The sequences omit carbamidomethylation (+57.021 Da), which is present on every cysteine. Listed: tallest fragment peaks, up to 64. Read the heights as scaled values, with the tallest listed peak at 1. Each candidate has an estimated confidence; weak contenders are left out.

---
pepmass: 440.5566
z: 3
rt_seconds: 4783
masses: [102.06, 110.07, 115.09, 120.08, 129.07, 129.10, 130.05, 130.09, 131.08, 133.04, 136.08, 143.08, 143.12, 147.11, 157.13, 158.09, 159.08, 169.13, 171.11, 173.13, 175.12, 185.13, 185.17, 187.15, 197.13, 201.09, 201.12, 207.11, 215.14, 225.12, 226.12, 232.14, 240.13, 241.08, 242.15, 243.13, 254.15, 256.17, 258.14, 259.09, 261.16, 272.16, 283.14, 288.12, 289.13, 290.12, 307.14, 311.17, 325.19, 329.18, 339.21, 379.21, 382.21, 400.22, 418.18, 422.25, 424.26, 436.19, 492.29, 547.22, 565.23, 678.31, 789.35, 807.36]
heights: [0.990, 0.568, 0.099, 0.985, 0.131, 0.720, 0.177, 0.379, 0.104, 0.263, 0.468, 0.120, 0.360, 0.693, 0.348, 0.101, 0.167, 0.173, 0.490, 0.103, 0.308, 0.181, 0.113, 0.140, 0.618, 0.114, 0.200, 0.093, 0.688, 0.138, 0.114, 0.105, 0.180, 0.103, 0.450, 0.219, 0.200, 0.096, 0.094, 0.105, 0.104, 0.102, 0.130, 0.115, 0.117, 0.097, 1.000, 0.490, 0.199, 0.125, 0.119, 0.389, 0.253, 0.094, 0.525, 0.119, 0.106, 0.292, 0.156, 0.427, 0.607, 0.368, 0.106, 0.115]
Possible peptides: {"VAALSAELEECK": 0.99}
Modified residues: only the fixed ones | Chemical formula: C55H94N14O21S | Mass error: +3.1 ppm | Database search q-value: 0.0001 | Protein: Paramyosin (unc-15, P10567) | Residues: 606-617 | Residues the ladder does not order: V1-A2, L4-A6
Peak identities: 147.11 y1 | 307.14 y2 | 436.19 y3 | 565.23 y4 | 678.31 y5 | 807.36 y6 | 171.11 b2 | 242.15 b3 | 129.10 y1-H2O | 130.09 y1-NH3 | 289.13 y2-H2O | 290.12 y2-NH3 | 418.18 y3-H2O | 547.22 y4-H2O | 789.35 y6-H2O | 424.26 b5-H2O | 143.12 a2 | 256.17 int(AAL) | 288.12 int(SAE) | 102.06 immonium E | 133.04 immonium C(cam)

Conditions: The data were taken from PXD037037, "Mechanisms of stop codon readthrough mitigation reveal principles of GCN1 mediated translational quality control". Species listed for the study: Caenorhabditis elegans and Homo sapiens. The digesting enzyme was trypsin. Acquisition details: instrument Q Exactive HF, fragmentation HCD.